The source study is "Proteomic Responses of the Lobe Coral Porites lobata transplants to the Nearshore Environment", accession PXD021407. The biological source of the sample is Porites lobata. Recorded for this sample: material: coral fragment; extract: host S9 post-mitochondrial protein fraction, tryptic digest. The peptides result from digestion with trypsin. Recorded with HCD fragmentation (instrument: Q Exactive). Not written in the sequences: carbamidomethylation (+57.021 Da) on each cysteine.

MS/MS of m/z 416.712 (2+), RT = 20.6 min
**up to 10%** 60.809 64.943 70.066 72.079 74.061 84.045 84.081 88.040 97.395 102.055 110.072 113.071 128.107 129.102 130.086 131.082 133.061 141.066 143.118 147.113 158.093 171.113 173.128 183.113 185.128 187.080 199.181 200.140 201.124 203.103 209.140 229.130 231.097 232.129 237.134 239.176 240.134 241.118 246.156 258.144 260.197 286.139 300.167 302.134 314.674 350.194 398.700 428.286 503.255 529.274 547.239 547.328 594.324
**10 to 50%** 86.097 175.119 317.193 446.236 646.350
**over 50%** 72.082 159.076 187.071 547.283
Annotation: y1 +R 175.119; y2 +A 246.156; y3 +A 317.193; y4 +E 446.236; y5 +T 547.283; y6 +V 646.350; b2 +DA 187.071; b3 +V 286.139; y1-17 158.093; y2-17 229.130; y3-17 300.167; y5-18 529.274; y6-18^2 314.674; y7-18^2 350.194; a1 88.040; a2 159.076; a3 258.144; AV-28 internal 143.118; AV internal 171.113; VT-28 internal 173.128; VT-18 internal 183.113; VT internal 201.124; TE-28 internal 203.103; TE internal 231.097; TEA internal 302.134; V immonium 72.082; T immonium 74.061; E-18 immonium 84.045; E immonium 102.055
First choice: DAVTEAAR - 99%
Modifications: none; Chemical formula: C33H57N11O14; Monoisotopic mass: 831.4086 Da; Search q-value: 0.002; Measured neutral mass: 831.409 Da; Residues the ladder does not order: D1-A2